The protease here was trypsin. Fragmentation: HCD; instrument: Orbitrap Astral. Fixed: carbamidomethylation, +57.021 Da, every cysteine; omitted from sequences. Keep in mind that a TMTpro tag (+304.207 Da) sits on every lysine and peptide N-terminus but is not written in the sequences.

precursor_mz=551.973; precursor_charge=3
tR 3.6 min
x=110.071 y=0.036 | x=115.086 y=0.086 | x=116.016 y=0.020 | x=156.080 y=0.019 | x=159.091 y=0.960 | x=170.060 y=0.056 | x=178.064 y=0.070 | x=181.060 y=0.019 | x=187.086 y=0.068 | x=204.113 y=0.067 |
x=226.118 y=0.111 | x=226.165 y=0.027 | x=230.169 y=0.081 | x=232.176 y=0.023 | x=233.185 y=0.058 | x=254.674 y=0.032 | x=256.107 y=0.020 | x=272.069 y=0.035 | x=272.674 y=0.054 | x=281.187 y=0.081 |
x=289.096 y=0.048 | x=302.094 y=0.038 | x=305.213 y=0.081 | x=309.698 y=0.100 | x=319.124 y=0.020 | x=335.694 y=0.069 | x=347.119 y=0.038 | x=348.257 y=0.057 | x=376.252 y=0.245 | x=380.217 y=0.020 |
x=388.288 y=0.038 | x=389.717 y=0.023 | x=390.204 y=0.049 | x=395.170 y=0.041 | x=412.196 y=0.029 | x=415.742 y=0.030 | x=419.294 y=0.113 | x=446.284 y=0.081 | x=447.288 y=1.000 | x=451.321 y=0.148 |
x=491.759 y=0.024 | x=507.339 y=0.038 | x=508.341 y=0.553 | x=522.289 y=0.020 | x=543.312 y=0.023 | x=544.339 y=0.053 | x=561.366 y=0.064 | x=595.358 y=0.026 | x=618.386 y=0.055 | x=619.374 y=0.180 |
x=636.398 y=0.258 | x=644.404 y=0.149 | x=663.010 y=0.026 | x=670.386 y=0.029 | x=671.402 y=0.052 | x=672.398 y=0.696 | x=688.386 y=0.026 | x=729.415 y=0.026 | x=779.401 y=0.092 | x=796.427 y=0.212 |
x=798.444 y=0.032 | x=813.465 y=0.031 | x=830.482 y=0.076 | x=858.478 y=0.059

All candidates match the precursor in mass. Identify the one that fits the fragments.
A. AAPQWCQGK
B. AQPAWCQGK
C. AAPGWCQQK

Choose A, AAPQWCQGK.

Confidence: firm, 99%
Labelled peaks: 447.288 b2, 159.091 imm W, 672.398 b4, 508.341 y2, 636.398 y3, 376.252 b1, 796.427 y4, 619.374 y3-17, 644.404 a4, 451.321 y1, 419.294 a2, 226.118 int(PQ), 779.401 y4-17, 305.213 tag ion, 830.482 a5, 858.478 b5, 348.257 a1, 618.386 y3-18, 544.339 b3, 390.204 y4-17^2, 289.096 int(CQ), 347.119 int(WC), 254.674 y2^2, 412.196 int(PQW), 226.165 y1^2, 491.759 y5^2, 319.124 int(WC-28)